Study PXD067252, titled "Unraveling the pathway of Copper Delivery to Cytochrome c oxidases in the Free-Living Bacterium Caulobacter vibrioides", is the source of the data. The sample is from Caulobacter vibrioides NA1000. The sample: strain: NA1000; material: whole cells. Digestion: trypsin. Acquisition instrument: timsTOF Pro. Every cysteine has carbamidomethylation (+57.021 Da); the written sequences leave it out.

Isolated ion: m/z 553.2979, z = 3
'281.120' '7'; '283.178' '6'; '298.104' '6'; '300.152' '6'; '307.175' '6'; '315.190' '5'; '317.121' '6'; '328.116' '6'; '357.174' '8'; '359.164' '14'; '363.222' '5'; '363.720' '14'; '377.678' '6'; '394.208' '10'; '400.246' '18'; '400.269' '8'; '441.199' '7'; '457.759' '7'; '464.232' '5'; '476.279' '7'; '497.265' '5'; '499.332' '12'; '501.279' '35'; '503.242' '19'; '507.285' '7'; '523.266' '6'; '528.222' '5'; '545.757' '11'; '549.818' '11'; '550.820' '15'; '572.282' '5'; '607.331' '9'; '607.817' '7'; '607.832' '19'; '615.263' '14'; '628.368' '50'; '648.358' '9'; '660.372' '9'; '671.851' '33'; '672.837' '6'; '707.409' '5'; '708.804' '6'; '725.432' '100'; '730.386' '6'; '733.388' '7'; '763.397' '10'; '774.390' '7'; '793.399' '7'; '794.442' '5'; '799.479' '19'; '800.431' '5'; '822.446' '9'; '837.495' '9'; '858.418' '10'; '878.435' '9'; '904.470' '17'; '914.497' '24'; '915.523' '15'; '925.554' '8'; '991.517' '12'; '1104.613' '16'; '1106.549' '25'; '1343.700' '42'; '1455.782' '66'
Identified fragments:
y4+	501.279
y5++	315.190
y7+	799.479
y7++	400.246
y8+	914.497
y8++	457.759
y10++	549.818
y11++	607.331
y12++	671.851
y13+	1455.782
b14-H2O++	733.388
ID: TTIEDALDAVKPTQR, probability 0.99
Calculated mass: 1656.8683 Da
Precursor mass error: +2.2 ppm
Backbone bonds with an ion: 8 of 14
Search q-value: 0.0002
Species: Caulobacter vibrioides
Measured neutral mass: 1656.872 Da
Stretches of unproven order: A6-L7, A9-V10, P12-R15